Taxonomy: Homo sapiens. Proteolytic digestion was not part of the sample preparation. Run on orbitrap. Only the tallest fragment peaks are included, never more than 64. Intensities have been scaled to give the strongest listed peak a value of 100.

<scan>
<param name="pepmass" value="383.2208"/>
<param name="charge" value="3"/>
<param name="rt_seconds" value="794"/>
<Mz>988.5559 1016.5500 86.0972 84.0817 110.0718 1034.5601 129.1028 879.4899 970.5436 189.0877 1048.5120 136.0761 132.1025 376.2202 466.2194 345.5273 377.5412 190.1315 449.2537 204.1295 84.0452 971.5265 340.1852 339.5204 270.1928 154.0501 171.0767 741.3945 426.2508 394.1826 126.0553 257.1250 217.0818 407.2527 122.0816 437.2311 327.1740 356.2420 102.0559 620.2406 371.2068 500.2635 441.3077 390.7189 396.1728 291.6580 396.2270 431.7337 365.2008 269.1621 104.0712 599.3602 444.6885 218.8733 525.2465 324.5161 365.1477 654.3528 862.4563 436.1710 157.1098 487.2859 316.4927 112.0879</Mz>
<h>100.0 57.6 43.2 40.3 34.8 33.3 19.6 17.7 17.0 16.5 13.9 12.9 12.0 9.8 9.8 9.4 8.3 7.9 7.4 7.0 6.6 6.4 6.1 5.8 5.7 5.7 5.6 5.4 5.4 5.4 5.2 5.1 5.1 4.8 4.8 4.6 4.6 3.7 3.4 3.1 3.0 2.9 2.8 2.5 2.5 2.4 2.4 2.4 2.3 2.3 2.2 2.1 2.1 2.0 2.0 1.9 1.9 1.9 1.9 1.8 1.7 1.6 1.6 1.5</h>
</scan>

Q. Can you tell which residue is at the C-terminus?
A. Leucine or isoleucine, symbol L/I.

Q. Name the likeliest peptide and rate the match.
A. RLHSTRQHL 0.98

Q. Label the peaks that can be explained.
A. 988.5559 a8, 1016.5500 b8, 86.0972 imm(L/I), 110.0718 imm(H), 879.4899 b7, 132.1025 y1, 376.2202 b6^2, 377.5412 parent-NH3^3, 204.1295 b3^2, 84.0452 imm(Q-NH3), 270.1928 b2, 741.3945 y6, 407.2527 b3, 371.2068 y6^2, 500.2635 b8-NH3^2, 431.7337 b7-NH3^2, 269.1621 y2, 862.4563 b7-NH3, 112.0879 imm(R-NH3)

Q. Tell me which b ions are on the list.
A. b2, b3, b6, b7 and b8.

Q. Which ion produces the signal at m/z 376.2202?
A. m/z 376.2202, ion b6^2, the first 6 residues (RLHSTR), charge 2+.

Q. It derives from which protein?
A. Triple functional domain protein (TRIO, O75962), residues 317 to 325.